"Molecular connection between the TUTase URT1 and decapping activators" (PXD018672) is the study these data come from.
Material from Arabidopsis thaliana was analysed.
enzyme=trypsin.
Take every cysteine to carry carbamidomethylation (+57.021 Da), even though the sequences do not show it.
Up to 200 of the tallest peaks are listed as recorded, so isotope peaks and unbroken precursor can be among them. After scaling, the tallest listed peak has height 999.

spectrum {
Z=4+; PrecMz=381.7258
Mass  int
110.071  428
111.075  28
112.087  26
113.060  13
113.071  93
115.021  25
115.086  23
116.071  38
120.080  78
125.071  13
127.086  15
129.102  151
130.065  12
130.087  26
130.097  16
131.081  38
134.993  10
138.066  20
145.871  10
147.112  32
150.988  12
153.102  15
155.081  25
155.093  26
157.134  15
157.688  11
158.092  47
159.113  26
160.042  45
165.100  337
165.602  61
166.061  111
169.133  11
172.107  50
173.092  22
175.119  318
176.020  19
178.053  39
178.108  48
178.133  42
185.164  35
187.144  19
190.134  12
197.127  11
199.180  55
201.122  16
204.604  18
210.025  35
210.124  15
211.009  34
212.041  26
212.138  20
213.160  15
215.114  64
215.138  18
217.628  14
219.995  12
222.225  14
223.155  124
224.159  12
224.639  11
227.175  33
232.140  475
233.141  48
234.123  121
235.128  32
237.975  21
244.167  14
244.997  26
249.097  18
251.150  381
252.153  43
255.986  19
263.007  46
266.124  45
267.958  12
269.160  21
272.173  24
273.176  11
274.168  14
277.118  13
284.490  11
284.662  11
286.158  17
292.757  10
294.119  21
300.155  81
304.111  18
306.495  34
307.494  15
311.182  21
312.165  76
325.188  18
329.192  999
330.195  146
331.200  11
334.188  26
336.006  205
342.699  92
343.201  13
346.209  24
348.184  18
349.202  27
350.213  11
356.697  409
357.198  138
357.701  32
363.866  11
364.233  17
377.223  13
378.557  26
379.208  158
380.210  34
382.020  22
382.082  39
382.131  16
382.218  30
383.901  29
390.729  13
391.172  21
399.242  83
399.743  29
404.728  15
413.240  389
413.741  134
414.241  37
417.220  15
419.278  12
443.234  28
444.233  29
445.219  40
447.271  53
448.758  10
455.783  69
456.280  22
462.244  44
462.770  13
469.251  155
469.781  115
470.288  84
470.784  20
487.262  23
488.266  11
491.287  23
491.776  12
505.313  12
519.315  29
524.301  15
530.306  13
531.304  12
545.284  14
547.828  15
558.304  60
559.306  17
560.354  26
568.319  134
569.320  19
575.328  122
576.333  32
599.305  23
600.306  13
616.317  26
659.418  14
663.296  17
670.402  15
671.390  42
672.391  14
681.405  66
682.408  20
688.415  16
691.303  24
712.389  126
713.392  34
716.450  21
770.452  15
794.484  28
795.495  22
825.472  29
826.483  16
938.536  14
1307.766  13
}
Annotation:
175.119,y1
232.140,y2
329.192,y3
165.100,y3²⁺
487.262,y5
350.213,y7²⁺
251.150,b2
379.208,b3
575.328,b5
712.389,b6
356.697,b6²⁺
825.472,b7
413.240,b7²⁺
469.781,b8²⁺
519.315,b9²⁺
547.828,b10²⁺
158.092,y1-NH3
215.114,y2-NH3
311.182,y3-H2O
312.165,y3-NH3
469.251,y5-H2O
568.319,y6-H2O
284.662,y6-H2O²⁺
681.405,y7-H2O
794.484,y8-H2O
558.304,b5-NH3
348.184,b6-NH3²⁺
404.728,b7-NH3²⁺
223.155,a2
377.223,p-H2O⁴⁺
127.086,int(PG-CO)
155.081,int(PG)
169.133,int(PV-CO)
185.164,int(LV-CO)
197.127,int(PV)
199.180,int(LL-CO)
213.160,int(LV)
227.175,int(LL)
266.124,int(HQ)
325.188,int(QPV)
334.188,int(PVH)
364.233,int(HLL)
447.271,int(PVHL)
462.244,int(HQPV)
560.354,int(PVHLL)
110.071,immonium H
112.087,immonium R-NH3
111.075,immonium H isotope
165.602,y3²⁺ isotope
224.159,a2 isotope
233.141,y2 isotope
252.153,b2 isotope
330.195,y3 isotope
331.200,y3 2nd isotope
357.198,b6²⁺ isotope
357.701,b6²⁺ 2nd isotope
380.210,b3 isotope
413.741,b7²⁺ isotope
414.241,b7²⁺ 2nd isotope
488.266,y5 isotope
559.306,b5-NH3 isotope
569.320,y6-H2O isotope
576.333,b5 isotope
682.408,y7-H2O isotope
713.392,b6 isotope
Sequence: LHQPVHLLVGTPGR - confident, 99%
Chemical formula: C69H114N22O17
Measured neutral mass: 1522.874 Da
Order taken from the database: L1-H2, P4-V5